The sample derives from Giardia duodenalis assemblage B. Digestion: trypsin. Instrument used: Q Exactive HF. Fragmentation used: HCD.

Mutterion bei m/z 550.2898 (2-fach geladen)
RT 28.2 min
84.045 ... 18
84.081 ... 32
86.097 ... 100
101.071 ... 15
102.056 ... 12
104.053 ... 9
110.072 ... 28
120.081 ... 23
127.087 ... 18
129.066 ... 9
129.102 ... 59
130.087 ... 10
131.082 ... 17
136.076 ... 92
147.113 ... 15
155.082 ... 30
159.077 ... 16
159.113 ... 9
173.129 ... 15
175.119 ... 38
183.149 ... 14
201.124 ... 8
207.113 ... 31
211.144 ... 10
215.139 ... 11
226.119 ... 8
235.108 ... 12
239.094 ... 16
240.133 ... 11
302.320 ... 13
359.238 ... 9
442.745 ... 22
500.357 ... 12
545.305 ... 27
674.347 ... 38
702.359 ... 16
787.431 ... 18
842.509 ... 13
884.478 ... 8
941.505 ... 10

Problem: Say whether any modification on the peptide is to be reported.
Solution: No.

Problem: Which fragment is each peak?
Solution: y(1) +R 175.119, y(3) +AL 359.238, y(5) +AD 545.305, y(6) +E 674.347, y(7) +L 787.431, y(8) +P 884.478, y(8)(2+) 442.745, y(9) +G 941.505, b(2) +SA 159.077, a(2) 131.082, int(AGP) 226.119, immonium E-H2O 84.045, immonium L/I 86.097, immonium E 102.056

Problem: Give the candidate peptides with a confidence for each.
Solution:
* SAGPLEADALR (firm, 99%)

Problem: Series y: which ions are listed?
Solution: y1, y3, y5, y6, y7, y8 and y9.

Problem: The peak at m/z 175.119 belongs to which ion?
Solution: m/z 175.119 represents y(1), namely the last residue (R), charge 1+.

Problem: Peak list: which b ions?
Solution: b2.